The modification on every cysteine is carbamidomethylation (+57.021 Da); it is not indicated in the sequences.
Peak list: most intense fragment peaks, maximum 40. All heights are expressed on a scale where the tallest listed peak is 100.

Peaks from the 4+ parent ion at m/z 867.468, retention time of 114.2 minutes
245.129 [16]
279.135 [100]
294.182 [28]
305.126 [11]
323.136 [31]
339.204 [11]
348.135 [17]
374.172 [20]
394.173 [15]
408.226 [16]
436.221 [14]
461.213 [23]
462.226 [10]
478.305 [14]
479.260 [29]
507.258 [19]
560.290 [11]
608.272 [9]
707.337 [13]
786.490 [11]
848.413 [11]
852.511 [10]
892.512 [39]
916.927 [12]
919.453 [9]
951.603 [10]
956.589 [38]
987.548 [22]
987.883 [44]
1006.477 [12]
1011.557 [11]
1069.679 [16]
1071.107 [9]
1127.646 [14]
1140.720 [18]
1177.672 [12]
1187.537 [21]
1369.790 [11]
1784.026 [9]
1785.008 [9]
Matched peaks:
ion	m/z
b5-H2O^2	245.129
y2	294.182
b3-H2O	305.126
b3	323.136
internal PFE	374.172
a4	408.226
b4	436.221
y4	478.305
a5	479.260
b5	507.258
y16^2	892.512
y26^3	987.548
y26^3 isotope	987.883
y19^2	1071.107
y20^2	1127.646
y12	1369.790
y16	1784.026
Hits:
1. GKDLAPFESFVLDNKPLGFPLDRPVVDALFK with a sodium ion in place of a proton (+21.982 Da) (unlocalised)	0.40

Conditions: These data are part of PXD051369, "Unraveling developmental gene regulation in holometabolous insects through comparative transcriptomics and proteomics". Sample organism: Bombyx mori. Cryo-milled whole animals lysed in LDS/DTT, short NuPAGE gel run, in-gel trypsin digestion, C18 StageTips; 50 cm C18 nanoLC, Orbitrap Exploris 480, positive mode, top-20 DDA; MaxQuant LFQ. Sample conditions: material: whole animal; time: pupa, day 3 post-pupation; stage: pupa. Protein cleavage by trypsin. Precursors were fragmented using HCD; instrument: Orbitrap Exploris 480.